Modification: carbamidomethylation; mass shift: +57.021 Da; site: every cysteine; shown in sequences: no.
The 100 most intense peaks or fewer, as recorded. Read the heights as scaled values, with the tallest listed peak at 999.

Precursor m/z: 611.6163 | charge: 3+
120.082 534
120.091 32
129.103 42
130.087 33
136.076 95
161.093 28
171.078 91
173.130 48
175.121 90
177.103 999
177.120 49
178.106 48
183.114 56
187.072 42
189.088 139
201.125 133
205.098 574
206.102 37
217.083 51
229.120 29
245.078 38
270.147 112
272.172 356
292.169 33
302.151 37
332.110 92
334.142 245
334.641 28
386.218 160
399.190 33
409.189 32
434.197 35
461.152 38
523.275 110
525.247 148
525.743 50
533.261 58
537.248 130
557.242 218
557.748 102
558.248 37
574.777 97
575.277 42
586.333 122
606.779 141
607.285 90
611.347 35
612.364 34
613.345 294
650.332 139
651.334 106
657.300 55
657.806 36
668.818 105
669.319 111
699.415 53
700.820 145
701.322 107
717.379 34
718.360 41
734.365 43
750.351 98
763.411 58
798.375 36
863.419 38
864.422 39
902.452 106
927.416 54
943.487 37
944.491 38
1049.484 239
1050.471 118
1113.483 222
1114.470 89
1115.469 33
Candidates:
1. GFEVSTVGEEM[Oxidation]QHNPR [very strong, 99%]
Mods: oxidation on M11 | Formula: C76H117N23O28S | Monoisotopic mass: 1831.8159 Da | Mass error: +6.1 ppm | Cleavages seen: 12 of 15 | Precursor neutral mass: 1831.827 Da | Order not shown by the fragments: G1-F2, G8-E9, M11-Q12
Explained peaks: Imm-F at 120.082, int. ST-CO at 161.093, int. ST-H2O at 171.078, int. TV-CO at 173.130, y1 at 175.121, a2 at 177.103, a2 13C at 178.106, int. TV-H2O at 183.114, int. GE at 187.072, int. ST at 189.088, int. TV at 201.125, b2 at 205.098, b2 13C at 206.102, int. EV at 229.120, y2 at 272.172, b3 at 334.142, y3 at 386.218, y4 at 523.275, y9-CH4SO^2 at 525.247, y9^2 at 557.242, y9^2 13C at 557.748, y9^2 13C2 at 558.248, y10-CH4SO^2 at 574.777, y10-CH4SO^2 13C at 575.277, y10^2 at 606.779, y10^2 13C at 607.285, y11^2 at 657.300, y11^2 13C at 657.806, y12-CH4SO^2 at 668.818, y12-CH4SO^2 13C at 669.319, y12^2 at 700.820, y12^2 13C at 701.322, y13^2 at 750.351, y6 at 798.375, y7-CH4SO at 863.419, y7-CH4SO 13C at 864.422, y7 at 927.416, y9-CH4SO at 1049.484, y9 at 1113.483

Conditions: Organism: Arabidopsis thaliana. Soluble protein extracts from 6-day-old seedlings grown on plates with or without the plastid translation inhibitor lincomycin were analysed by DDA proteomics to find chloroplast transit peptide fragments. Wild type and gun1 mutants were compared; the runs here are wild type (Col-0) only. The sample: strain: Col-0; genotype: wild type; material: seedlings (cotyledons); treatment: lincomycin; time: 6 days after sowing; extract: soluble protein fraction. The proteins underwent trypsin digestion. These spectra were measured on Q Exactive.